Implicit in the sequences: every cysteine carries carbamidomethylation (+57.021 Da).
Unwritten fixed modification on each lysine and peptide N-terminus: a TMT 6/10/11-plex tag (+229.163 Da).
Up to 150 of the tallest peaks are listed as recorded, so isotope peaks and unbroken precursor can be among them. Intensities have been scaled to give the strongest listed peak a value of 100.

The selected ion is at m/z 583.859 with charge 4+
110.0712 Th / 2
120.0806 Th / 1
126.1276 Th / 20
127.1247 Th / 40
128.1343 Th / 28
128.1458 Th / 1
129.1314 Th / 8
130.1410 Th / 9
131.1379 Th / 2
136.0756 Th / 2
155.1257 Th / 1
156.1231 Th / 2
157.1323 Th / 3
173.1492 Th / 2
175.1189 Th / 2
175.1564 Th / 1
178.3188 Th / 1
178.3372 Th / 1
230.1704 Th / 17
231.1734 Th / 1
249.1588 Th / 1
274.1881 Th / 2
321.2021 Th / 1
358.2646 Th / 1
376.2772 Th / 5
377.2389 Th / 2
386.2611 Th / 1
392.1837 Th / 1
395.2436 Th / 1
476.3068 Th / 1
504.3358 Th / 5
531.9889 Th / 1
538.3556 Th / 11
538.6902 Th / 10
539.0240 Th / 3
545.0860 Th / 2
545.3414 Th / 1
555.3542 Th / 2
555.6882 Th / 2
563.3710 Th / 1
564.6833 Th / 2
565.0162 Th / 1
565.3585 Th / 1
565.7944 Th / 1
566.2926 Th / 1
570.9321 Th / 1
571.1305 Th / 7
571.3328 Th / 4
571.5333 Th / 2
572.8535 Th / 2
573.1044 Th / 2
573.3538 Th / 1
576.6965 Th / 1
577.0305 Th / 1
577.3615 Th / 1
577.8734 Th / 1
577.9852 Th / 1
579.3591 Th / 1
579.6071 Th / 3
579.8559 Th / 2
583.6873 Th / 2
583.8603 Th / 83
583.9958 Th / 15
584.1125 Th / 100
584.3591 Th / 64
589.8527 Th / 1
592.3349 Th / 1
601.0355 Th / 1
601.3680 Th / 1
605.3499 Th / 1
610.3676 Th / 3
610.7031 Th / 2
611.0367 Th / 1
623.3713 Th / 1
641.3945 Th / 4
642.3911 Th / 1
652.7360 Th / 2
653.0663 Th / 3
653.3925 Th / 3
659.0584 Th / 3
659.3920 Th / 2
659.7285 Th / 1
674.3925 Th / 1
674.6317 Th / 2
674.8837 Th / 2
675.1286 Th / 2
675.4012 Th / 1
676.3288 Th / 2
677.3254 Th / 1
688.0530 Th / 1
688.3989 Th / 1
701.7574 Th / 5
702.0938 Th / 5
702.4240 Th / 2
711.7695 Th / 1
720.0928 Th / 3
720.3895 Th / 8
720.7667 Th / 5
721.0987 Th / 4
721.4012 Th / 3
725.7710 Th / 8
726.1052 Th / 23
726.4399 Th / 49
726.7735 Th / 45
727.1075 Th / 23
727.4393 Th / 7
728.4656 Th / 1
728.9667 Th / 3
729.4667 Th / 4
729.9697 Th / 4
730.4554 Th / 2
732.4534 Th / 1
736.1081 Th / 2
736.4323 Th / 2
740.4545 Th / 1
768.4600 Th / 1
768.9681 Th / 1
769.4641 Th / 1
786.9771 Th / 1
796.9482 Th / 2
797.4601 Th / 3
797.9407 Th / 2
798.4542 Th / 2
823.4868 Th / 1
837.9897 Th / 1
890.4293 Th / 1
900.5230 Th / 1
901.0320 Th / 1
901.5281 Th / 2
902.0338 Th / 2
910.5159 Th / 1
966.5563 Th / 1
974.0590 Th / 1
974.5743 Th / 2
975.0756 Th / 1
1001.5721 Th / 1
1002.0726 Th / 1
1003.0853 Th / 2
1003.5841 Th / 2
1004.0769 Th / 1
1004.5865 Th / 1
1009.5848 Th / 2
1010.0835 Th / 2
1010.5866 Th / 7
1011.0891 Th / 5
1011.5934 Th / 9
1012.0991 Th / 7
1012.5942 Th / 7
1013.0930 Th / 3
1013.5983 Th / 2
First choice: FVEDTKKGVHQK 0.99
Molecular formula: C95[13C]16H182N22[15N]4O27
Share of listed intensity explained: 54%
Cleavages seen: 9 of 11
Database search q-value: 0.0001
Residues whose order the peaks leave open: T5-K6, K7-G8
Peak identities: y1 = 376.28, y2 = 504.34, y3 = 641.39, y3++ = 321.20, y4 = 740.45, y6++ = 577.87, y8+++ = 538.36, y9+++ = 576.70, y11+++ = 652.74, b1 = 377.24, b2 = 476.31, b3 = 605.35, b4 = 720.39, b6++ = 589.85, b9+++ = 564.68, b10+++ = 610.37, b11+++ = 653.07, y1-H2O = 358.26, precursor-H2O++++ = 579.36, precursor-NH3++++ = 579.61, precursor++++ = 583.86, imm. H = 110.07, imm. F = 120.08, intact tag = 230.17, reporter = 126.13, reporter = 127.12, reporter = 128.13, reporter = 129.13, reporter = 130.14, reporter = 131.14, intact tag 13C = 231.17, y8+++ 13C = 538.69, y8+++ 13C2 = 539.02, b9+++ 13C = 565.02, y9+++ 13C = 577.03, y9+++ 13C2 = 577.36, precursor-NH3++++ 13C = 579.86, precursor++++ 13C = 584.11, precursor++++ 13C2 = 584.36, b10+++ 13C = 610.70, b10+++ 13C2 = 611.04

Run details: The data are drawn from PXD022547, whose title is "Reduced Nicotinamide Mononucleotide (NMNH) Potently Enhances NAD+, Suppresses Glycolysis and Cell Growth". Organism of origin: Homo sapiens. Experimental condition: material: cultured cells. Protease: trypsin. MS2 spectra: HCD, acquired on Orbitrap Fusion Lumos.